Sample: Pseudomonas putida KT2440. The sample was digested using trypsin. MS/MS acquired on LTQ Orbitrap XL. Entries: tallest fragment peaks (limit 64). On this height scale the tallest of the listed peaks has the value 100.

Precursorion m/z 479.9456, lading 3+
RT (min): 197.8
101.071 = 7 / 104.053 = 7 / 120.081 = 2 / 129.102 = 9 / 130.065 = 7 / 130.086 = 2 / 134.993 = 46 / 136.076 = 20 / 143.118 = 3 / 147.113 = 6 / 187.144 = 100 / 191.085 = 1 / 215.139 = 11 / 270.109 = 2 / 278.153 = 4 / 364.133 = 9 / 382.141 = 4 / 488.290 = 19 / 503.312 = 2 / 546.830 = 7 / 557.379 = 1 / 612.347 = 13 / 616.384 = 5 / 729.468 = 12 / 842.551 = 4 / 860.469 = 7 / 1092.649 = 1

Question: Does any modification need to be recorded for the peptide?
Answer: The answer is no.

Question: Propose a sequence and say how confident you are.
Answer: TIMSYLLKPIMK (confident)

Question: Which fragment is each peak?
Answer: 147.113 -> y(1) +K, 278.153 -> y(2) +M, 488.290 -> y(4) +PI, 616.384 -> y(5) +K, 729.468 -> y(6) +L, 842.551 -> y(7) +L, 503.312 -> y(8)++ +Y, 1092.649 -> y(9) +S, 546.830 -> y(9)++, 612.347 -> y(10)++ +M, 215.139 -> b(2) +TI, 129.102 -> y(1)-H2O, 130.086 -> y(1)-NH3, 187.144 -> a(2), 364.133 -> MSY-H2O internal, 382.141 -> MSY internal, 104.053 -> imm(M), 136.076 -> imm(Y)